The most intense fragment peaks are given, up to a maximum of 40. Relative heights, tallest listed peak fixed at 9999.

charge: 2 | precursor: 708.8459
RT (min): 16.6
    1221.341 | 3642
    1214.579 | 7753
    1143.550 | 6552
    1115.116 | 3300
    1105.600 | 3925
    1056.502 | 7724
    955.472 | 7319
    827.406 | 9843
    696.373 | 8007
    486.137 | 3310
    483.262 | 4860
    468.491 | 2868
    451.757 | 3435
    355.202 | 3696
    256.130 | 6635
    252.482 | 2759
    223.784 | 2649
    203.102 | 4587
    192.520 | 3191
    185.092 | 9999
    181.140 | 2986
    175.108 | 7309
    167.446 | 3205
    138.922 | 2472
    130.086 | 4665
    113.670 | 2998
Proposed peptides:
1. TTASTQMNVQSSR[Label:13C(6)] (confidence 99%)
Calculated monoisotopic mass: 1415.6770 Da
Precursor mass error: +0.2 ppm
Intensity explained: 61%
Bond coverage: 8 of 12
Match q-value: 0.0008
Precursor neutral mass: 1415.677 Da
Fragment assignments:
    1221.341 | 3642 ?
    1214.579 | 7753 y11
    1143.550 | 6552 y10
    1115.116 | 3300 ?
    1105.600 | 3925 ?
    1056.502 | 7724 ?
    955.472 | 7319 y8
    827.406 | 9843 y7
    696.373 | 8007 y6
    486.137 | 3310 ?
    483.262 | 4860 y4
    468.491 | 2868 ?
    451.757 | 3435 ?
    355.202 | 3696 y3
    256.130 | 6635 b3-H2O
    252.482 | 2759 ?
    223.784 | 2649 ?
    203.102 | 4587 b2
    192.520 | 3191 ?
    185.092 | 9999 b2-H2O
    181.140 | 2986 y1
    175.108 | 7309 a2
    167.446 | 3205 ?
    138.922 | 2472 ?
    130.086 | 4665 ?
    113.670 | 2998 ?

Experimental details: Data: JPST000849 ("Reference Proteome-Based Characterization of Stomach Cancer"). Origin (species): Homo sapiens. Experimental condition: strain: MKN-74; material: cells; health: stomach cancer; fraction: fraction 7. The digest was prepared with trypsin. MS/MS on Q Exactive, fragmentation by HCD.